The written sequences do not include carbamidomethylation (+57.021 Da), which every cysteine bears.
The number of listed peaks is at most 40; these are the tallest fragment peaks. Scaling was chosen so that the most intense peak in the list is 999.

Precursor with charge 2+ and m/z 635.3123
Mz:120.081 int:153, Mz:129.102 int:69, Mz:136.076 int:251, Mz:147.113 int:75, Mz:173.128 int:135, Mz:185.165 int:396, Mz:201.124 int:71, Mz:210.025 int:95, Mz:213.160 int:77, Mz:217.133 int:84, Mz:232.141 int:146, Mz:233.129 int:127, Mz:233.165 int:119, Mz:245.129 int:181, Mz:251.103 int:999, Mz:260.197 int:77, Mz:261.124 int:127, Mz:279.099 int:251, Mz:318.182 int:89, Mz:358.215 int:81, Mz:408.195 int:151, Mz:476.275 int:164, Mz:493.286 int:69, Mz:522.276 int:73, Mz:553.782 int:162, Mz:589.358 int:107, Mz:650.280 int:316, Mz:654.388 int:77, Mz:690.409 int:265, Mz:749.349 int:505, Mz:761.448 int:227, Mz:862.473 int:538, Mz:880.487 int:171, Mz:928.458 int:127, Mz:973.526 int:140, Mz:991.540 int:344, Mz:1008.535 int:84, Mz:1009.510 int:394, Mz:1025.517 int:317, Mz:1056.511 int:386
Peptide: unassigned

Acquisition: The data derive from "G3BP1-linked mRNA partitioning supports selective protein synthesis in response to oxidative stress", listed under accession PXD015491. Species of origin: Homo sapiens. Digestion of the proteins employed trypsin. Acquisition details: instrument Orbitrap Fusion Lumos, fragmentation HCD.